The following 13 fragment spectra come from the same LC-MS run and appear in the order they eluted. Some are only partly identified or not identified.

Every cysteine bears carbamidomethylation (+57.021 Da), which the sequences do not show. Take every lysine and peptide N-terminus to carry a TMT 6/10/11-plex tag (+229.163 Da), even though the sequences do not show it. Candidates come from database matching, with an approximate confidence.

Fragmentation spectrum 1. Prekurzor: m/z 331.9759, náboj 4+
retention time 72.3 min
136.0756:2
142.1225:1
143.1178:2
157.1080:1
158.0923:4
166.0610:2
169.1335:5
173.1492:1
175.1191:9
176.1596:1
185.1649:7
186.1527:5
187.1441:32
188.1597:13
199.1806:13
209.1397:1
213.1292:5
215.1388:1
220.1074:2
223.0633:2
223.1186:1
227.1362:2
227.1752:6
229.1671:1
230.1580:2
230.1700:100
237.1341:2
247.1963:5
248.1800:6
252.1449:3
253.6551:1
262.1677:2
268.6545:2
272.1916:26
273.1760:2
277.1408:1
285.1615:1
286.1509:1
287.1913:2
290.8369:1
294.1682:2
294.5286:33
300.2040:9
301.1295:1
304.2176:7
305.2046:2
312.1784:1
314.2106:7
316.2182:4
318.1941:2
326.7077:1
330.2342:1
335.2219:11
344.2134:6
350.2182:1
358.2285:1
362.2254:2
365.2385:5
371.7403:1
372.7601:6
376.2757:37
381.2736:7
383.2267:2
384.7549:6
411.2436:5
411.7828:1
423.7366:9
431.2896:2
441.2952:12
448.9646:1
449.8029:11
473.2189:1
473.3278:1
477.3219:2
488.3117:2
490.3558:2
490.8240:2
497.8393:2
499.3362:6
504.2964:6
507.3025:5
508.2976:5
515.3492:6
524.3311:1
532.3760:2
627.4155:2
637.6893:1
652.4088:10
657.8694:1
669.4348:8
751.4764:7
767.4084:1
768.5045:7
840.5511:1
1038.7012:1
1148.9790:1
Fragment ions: 230.1700 = intact tag; 326.7077 = y3-NH3²⁺; 335.2219 = y3²⁺; 350.2182 = int. LVH; 376.2757 = y1; 384.7549 = y4²⁺; 441.2952 = y5²⁺; 497.8393 = y6²⁺; 515.3492 = y2-NH3; 532.3760 = y2; 652.4088 = y3-NH3; 669.4348 = y3; 751.4764 = y4-NH3; 768.5045 = y4
First choice: TLLVHRK (high)

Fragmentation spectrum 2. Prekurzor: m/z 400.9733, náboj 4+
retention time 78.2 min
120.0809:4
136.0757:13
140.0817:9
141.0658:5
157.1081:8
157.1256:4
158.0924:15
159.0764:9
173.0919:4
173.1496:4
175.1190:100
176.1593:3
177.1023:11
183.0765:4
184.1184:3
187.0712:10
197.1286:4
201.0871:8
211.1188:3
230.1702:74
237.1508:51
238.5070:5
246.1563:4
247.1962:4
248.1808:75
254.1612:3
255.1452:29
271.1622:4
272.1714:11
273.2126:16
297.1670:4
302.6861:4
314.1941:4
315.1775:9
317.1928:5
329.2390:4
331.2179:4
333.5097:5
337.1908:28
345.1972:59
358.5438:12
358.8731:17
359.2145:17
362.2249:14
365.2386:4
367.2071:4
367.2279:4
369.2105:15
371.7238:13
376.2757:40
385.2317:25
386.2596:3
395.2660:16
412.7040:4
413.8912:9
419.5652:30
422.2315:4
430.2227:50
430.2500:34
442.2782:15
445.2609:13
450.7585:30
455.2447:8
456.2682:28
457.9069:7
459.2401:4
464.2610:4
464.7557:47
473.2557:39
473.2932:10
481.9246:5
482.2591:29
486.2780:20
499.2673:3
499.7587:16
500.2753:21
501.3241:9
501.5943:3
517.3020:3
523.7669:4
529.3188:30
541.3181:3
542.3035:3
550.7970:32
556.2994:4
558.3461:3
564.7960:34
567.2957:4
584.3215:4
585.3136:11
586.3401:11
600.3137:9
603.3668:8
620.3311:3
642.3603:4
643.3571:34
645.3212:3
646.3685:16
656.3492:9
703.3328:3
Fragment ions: none made
First choice: no reliable match

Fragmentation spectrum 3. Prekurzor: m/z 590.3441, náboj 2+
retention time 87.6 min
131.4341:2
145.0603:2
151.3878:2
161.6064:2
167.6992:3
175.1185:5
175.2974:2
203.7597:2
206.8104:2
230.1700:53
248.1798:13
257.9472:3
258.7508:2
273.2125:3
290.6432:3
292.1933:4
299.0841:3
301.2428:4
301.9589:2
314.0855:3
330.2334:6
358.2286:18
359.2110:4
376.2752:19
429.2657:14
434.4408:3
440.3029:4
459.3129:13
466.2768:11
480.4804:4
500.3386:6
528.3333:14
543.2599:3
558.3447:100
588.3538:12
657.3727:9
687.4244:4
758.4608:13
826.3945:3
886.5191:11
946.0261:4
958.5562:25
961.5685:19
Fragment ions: none made
First choice: no reliable match

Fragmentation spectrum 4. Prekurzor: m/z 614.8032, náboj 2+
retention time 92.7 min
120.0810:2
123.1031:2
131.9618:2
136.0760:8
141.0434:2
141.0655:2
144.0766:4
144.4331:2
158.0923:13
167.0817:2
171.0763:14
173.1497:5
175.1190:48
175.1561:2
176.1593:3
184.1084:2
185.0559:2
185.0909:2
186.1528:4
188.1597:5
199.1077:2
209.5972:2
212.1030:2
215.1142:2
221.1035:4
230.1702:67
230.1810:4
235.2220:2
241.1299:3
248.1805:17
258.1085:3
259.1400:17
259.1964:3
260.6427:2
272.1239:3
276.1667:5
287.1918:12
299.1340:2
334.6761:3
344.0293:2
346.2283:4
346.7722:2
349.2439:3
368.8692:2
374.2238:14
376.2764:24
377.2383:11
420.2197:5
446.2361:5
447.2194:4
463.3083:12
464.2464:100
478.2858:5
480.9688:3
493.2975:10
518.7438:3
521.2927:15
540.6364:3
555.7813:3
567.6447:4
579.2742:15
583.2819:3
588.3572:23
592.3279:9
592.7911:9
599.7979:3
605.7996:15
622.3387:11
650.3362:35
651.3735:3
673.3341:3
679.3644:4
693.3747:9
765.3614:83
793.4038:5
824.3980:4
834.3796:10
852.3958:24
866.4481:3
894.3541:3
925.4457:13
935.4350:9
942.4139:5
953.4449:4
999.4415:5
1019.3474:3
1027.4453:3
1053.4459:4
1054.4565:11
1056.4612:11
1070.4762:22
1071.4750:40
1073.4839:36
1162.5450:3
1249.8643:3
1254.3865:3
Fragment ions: 120.0810 = imm(F); 158.0923 = y1-NH3; 175.1190 = y1; 230.1702 = intact tag; 259.1400 = y2-NH3; 259.1964 = a1; 276.1667 = y2; 287.1918 = b1; 346.2283 = a2; 374.2238 = b2; 446.2361 = y4-H2O; 447.2194 = y4-NH3; 464.2464 = y4; 493.2975 = a3; 521.2927 = b3; 579.2742 = y5; 605.7996 = prec-H2O²⁺; 622.3387 = a4; 650.3362 = b4; 765.3614 = b5; 824.3980 = a6; 834.3796 = b6-H2O; 852.3958 = b6; 925.4457 = a7; 935.4350 = b7-H2O; 942.4139 = y8; 953.4449 = b7
First choice: GSFEDSTTR (high)

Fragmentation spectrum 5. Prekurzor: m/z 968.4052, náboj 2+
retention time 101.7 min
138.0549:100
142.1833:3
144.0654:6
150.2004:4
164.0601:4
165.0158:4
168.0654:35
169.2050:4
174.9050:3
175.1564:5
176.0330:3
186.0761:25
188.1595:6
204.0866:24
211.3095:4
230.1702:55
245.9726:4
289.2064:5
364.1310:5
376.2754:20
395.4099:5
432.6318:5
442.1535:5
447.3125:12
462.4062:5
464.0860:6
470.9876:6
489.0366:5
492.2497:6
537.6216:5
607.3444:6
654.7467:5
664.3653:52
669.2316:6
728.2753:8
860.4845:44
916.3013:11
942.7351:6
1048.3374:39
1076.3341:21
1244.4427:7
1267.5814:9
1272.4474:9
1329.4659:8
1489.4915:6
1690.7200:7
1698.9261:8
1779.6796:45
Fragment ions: 230.1702 = intact tag; 289.2064 = a1; 376.2754 = y1; 447.3125 = y2; 607.3444 = y3; 664.3653 = y4; 1272.4474 = b8; 1329.4659 = b9; 1489.4915 = b10
First choice: SCCSCCPMGCAK (fairly high)

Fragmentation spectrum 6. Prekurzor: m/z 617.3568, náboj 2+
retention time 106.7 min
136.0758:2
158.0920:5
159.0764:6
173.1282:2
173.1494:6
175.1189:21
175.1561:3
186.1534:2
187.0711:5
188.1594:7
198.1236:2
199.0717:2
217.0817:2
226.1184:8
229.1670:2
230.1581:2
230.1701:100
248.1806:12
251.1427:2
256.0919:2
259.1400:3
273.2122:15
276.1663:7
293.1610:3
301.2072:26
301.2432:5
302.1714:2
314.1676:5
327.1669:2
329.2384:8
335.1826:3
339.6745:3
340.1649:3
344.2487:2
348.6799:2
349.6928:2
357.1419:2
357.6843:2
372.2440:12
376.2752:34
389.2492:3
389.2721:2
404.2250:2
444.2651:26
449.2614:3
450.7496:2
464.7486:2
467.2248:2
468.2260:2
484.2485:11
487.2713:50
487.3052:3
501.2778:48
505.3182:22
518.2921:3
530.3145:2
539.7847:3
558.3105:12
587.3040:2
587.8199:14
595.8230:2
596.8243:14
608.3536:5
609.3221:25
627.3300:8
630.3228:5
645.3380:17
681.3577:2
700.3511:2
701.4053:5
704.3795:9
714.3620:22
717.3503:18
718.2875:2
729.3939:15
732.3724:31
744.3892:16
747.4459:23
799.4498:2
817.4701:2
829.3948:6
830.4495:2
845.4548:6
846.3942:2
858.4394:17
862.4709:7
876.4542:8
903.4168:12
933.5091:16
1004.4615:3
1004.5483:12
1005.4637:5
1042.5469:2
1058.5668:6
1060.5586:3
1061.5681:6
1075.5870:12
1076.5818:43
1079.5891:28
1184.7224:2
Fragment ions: 230.1701 = intact tag; 273.2122 = a1; 301.2072 = b1; 344.2487 = a2; 372.2440 = b2; 376.2752 = y1; 487.2713 = b3; 487.3052 = y2-H2O; 505.3182 = y2; 608.3536 = prec-H2O²⁺; 701.4053 = a5; 729.3939 = b5; 747.4459 = y4; 830.4495 = a6; 858.4394 = b6; 862.4709 = y5; 933.5091 = y6
First choice: AADEIEK (low)
Probably mixed in: VDNSSLTGESEPQTR (3+, m/z 616.98): 175.1189 = y1; 276.1663 = y2; 404.2250 = y3; 444.2651 = b2; 501.2778 = y4; 558.3105 = b3; 630.3228 = y5; 645.3380 = b4; 717.3503 = y6; 732.3724 = b5; 845.4548 = b6; 846.3942 = y7; 903.4168 = y8; 1004.4615 = y9

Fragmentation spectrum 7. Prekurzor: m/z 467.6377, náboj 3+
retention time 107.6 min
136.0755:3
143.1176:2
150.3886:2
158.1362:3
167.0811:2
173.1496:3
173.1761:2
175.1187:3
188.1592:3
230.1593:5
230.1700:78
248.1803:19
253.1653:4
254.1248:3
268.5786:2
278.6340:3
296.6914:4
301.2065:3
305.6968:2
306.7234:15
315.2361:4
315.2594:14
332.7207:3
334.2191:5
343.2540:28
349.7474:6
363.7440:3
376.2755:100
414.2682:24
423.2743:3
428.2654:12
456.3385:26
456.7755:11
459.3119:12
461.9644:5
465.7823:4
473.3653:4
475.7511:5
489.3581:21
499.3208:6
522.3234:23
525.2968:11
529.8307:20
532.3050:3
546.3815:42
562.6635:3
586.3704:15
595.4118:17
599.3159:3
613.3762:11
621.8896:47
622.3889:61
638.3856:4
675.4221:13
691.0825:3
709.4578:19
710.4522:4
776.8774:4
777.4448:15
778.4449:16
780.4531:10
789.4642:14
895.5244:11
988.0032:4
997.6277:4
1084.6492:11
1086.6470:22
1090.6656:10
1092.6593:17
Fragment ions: 230.1700 = intact tag; 306.7234 = b3²⁺; 315.2594 = a1; 343.2540 = b1; 363.7440 = b4²⁺; 376.2755 = y1; 428.2654 = b5²⁺; 456.3385 = b2; 456.7755 = b6²⁺; 461.9644 = prec-NH3³⁺; 489.3581 = y2; 529.8307 = y7²⁺; 546.3815 = y3; 595.4118 = b3-NH3; 675.4221 = y4; 709.4578 = b4-NH3; 789.4642 = y5; 895.5244 = b6-NH3
First choice: IIRNEGIK (high)

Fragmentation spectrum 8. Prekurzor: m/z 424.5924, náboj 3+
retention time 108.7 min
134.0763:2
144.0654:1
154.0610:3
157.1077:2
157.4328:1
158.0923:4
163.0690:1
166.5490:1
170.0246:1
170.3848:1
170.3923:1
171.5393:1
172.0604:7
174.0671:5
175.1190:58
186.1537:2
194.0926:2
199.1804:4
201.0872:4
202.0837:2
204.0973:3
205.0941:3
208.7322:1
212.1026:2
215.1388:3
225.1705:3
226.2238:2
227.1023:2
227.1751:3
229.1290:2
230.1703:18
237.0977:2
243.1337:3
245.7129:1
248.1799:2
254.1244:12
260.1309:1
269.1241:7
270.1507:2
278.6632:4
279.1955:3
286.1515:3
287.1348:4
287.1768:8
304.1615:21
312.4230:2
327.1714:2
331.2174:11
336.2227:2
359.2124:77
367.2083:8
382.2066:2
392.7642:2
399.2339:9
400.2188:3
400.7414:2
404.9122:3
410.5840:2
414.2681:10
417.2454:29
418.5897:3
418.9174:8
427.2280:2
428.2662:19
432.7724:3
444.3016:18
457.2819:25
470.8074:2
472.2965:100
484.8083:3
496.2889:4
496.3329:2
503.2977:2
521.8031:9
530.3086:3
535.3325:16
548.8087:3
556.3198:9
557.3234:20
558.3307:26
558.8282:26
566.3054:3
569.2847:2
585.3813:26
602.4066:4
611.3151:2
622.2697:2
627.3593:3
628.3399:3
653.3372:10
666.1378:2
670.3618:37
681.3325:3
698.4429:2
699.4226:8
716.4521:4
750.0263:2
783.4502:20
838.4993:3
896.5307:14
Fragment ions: 157.1077 = y1-H2O; 158.0923 = y1-NH3; 175.1190 = y1; 199.1804 = int. LI-CO; 215.1388 = int. IE-CO; 227.1751 = int. LI; 230.1703 = intact tag; 243.1337 = int. IE; 278.6632 = y4-NH3²⁺; 286.1515 = y2-H2O; 287.1348 = y2-NH3; 287.1768 = y4²⁺; 304.1615 = y2; 331.2174 = a1; 359.2124 = b1; 399.2339 = y3-H2O; 400.2188 = y3-NH3; 400.7414 = y6²⁺; 417.2454 = y3; 418.5897 = prec-H2O³⁺; 418.9174 = prec-NH3³⁺; 428.2662 = b5²⁺; 444.3016 = a2; 457.2819 = y7²⁺; 472.2965 = b2; 484.8083 = b6²⁺; 556.3198 = y4-NH3; 585.3813 = b3; 670.3618 = y5-NH3; 699.4226 = b4; 783.4502 = y6-NH3; 838.4993 = b5-NH3; 896.5307 = y7-NH3
First choice: ELINRIER (high)

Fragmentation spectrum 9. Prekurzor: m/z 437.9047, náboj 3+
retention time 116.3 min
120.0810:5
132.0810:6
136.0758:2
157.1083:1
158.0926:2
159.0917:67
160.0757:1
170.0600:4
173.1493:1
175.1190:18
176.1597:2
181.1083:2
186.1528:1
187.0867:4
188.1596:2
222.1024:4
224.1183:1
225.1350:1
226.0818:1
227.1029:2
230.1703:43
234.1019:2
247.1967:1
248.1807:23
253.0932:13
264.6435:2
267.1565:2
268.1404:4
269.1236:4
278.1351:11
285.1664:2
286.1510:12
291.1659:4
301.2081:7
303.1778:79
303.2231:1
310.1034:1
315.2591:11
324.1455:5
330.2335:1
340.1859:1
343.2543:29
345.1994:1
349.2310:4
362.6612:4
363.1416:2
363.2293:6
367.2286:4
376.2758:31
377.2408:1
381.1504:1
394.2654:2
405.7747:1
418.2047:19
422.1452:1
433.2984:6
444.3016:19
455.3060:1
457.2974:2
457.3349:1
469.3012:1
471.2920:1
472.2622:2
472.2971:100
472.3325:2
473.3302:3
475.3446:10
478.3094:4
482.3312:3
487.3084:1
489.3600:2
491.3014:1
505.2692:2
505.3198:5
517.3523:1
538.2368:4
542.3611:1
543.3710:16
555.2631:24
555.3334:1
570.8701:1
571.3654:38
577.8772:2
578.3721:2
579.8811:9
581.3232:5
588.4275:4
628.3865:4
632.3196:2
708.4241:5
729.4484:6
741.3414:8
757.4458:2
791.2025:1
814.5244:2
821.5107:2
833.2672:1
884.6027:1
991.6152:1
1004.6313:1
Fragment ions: 157.1083 = y1-H2O; 158.0926 = y1-NH3; 159.0917 = imm(W); 175.1190 = y1; 230.1703 = intact tag; 253.0932 = int. HD; 278.1351 = y4²⁺; 285.1664 = y2-H2O; 286.1510 = y2-NH3; 303.1778 = y2; 315.2591 = a1; 324.1455 = int. WH; 343.2543 = b1; 362.6612 = y5-NH3²⁺; 381.1504 = int. HDQ; 418.2047 = y3; 444.3016 = a2; 472.2971 = b2; 505.2692 = b6²⁺; 538.2368 = y4-NH3; 543.3710 = a3; 555.2631 = y4; 571.3654 = b3; 729.4484 = a4; 741.3414 = y5; 757.4458 = b4
First choice: LEVWHDQR (high)

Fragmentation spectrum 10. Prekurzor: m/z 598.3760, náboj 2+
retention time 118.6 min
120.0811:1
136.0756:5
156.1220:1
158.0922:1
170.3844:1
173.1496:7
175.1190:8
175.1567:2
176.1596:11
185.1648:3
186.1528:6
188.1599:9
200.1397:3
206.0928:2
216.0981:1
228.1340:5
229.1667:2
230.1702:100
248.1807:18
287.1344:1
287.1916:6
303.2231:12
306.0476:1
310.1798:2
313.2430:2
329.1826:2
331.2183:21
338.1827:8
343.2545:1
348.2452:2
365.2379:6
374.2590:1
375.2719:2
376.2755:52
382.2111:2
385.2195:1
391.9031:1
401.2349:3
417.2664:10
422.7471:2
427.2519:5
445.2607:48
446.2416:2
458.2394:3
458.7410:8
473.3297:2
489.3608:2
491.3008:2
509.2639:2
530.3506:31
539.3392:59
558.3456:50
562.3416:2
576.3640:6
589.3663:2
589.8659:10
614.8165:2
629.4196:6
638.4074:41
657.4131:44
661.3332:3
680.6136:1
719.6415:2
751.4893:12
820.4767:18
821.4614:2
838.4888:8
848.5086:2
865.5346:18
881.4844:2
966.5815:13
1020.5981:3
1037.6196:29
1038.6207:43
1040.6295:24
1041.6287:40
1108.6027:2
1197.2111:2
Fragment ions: none made
First choice: unassigned

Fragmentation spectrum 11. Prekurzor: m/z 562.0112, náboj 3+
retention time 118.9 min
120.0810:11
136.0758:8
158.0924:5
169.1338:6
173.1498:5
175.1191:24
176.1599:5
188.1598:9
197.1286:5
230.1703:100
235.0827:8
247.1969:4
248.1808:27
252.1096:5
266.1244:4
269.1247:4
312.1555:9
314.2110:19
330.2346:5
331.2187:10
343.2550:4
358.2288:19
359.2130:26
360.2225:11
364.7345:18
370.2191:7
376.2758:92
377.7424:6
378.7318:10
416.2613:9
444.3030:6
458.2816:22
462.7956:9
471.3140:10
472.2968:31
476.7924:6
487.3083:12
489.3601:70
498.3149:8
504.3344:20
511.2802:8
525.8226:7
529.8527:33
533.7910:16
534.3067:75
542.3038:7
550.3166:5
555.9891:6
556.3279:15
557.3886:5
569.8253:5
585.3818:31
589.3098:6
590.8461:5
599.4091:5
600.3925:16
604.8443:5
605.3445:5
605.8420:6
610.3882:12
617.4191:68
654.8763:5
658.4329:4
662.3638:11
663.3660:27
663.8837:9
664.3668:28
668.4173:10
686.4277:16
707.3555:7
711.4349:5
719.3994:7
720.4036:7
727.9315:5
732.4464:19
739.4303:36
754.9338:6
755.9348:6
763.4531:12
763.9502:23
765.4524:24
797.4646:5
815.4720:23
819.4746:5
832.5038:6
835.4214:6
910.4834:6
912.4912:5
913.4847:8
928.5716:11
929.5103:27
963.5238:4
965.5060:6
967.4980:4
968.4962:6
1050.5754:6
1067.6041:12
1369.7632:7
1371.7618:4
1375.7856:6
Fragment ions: 230.1703 = intact tag; 312.1555 = int. PVD; 314.2110 = b3²⁺; 330.2346 = a1; 358.2288 = b1; 370.2191 = b4-NH3²⁺; 376.2758 = y1; 378.7318 = b4²⁺; 416.2613 = y5²⁺; 471.3140 = b2; 476.7924 = b6²⁺; 487.3083 = y2-NH3; 504.3344 = y2; 534.3067 = b7²⁺; 590.8461 = b8²⁺; 599.4091 = y3-H2O; 600.3925 = y3-NH3; 610.3882 = b3-NH3; 617.4191 = y3; 654.8763 = b9²⁺; 732.4464 = y4; 739.4303 = b4-NH3; 928.5716 = y6; 1050.5754 = b7-NH3; 1067.6041 = b7
First choice: QIREPVDLQK (high)

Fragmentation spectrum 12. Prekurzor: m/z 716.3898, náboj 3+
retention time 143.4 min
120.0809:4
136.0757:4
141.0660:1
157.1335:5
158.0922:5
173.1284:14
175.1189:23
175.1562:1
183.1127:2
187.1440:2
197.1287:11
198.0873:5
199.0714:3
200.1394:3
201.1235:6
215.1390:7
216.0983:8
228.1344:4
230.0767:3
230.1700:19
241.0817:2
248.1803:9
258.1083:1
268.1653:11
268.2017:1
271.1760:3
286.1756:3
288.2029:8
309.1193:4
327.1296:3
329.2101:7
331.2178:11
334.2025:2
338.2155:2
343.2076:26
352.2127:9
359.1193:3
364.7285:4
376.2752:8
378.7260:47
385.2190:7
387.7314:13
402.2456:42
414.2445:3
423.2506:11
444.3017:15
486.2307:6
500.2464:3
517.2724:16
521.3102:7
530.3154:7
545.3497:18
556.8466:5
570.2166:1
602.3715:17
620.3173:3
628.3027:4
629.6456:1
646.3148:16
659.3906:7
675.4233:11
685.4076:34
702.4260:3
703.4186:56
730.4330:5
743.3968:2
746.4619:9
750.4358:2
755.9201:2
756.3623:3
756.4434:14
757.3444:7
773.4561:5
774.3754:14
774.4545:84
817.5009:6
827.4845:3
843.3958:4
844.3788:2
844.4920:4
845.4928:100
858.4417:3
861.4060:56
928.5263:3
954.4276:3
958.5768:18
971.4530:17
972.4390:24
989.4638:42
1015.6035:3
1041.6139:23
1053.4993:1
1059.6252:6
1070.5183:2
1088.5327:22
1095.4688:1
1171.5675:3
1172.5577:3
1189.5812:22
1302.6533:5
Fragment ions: 158.0922 = y1-NH3; 173.1284 = int. TV-CO; 175.1189 = y1; 183.1127 = int. TV-H2O; 187.1440 = int. LT-CO; 197.1287 = int. LT-H2O; 198.0873 = int. QS-H2O; 200.1394 = int. VQ-CO; 201.1235 = int. TV; 215.1390 = int. LT; 216.0983 = int. QS; 228.1344 = int. VQ; 230.0767 = int. DN; 230.1700 = intact tag; 258.1083 = int. QE; 268.1653 = int. ALT-H2O; 271.1760 = y2-NH3; 286.1756 = int. ALT; 288.2029 = y2; 331.2178 = b1; 359.1193 = int. EDN; 385.2190 = y3-NH3; 402.2456 = y3; 444.3017 = b2; 486.2307 = y8-H2O²⁺; 500.2464 = y4-NH3; 517.2724 = y4; 545.3497 = b3; 602.3715 = b4; 628.3027 = y5-H2O; 646.3148 = y5; 675.4233 = a5; 685.4076 = b5-H2O; 703.4186 = b5; 746.4619 = a6; 756.3623 = y6-H2O; 756.4434 = b6-H2O; 757.3444 = y6-NH3; 774.3754 = y6; 774.4545 = b6; 817.5009 = a7; 827.4845 = b7-H2O; 843.3958 = y7-H2O; 844.3788 = y7-NH3; 845.4928 = b7; 861.4060 = y7; 958.5768 = b8; 971.4530 = y8-H2O; 972.4390 = y8-NH3; 989.4638 = y8; 1041.6139 = b9-H2O; 1059.6252 = b9; 1070.5183 = y9-H2O; 1088.5327 = y9; 1171.5675 = y10-H2O; 1172.5577 = y10-NH3; 1189.5812 = y10; 1302.6533 = y11
First choice: TLTGTAALTVQSQEDNLR (high)

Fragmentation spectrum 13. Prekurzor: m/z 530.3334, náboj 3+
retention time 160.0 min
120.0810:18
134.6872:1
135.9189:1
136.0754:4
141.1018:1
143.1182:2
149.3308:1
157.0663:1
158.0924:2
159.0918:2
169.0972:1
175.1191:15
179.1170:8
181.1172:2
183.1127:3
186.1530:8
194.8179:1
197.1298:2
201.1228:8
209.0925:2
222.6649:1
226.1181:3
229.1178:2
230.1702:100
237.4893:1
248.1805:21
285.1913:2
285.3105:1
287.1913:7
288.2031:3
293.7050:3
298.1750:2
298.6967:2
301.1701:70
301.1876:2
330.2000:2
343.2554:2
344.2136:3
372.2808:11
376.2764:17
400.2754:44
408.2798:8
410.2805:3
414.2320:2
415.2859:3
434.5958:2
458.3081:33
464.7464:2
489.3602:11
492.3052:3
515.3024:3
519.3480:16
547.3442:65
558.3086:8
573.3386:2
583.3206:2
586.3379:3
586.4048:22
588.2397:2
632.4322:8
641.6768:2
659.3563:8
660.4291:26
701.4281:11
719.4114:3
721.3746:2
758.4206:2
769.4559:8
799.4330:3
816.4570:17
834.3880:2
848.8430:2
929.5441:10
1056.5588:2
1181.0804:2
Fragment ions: none made
First choice: unidentified

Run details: The sample is from Homo sapiens. Conditions of this sample: material: lung tissue; clinical group: never-smoker lung adenocarcinoma without EGFR or ALK alteration; extract: tryptic peptides, high-pH reversed-phase fraction, global proteome; fraction: 17. The proteins underwent trypsin digestion. Instrument and fragmentation method: Q Exactive, HCD.